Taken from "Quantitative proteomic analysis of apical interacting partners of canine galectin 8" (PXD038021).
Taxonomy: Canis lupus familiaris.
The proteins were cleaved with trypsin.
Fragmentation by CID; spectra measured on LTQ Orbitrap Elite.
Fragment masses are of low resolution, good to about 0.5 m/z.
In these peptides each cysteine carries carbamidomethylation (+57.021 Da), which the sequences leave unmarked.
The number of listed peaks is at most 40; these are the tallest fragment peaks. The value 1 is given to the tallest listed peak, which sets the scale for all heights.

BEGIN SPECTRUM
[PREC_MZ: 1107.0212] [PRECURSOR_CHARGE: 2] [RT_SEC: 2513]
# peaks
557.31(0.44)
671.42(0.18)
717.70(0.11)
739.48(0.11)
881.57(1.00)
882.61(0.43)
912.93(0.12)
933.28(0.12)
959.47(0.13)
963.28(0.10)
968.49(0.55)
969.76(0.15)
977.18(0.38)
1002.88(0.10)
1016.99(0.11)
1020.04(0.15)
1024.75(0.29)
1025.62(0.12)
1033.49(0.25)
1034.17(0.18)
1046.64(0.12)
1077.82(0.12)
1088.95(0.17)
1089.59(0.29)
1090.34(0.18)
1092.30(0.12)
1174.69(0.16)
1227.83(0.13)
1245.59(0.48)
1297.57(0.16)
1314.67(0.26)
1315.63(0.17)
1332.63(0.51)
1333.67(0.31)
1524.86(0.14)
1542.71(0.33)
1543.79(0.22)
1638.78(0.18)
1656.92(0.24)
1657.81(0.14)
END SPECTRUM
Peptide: EKEAAGGNDSSGAASPINPAGALE
ID confidence: 90%
Backbone bonds with an ion: 9 of 23; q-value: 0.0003; Protein: Neural cell adhesion molecule L1 (L1CAM, A0A8P0TCY1); Protein's organism: Canis lupus; Observed mass: 2212.028 Da
Interpreted peaks: 557.31 [y6], 671.42 [y7], 739.48 [b8-H2O], 881.57 [y9], 882.61 [y9 iso1], 912.93 [b20²⁺], 959.47 [b10], 968.49 [y10], 977.18 [b22²⁺], 1046.64 [b11], 1174.69 [b13], 1245.59 [b14], 1314.67 [b15-H2O], 1332.63 [b15], 1333.67 [b15 iso1], 1542.71 [b17], 1543.79 [b17 iso1], 1638.78 [b18-H2O], 1656.92 [b18], 1657.81 [b18 iso1]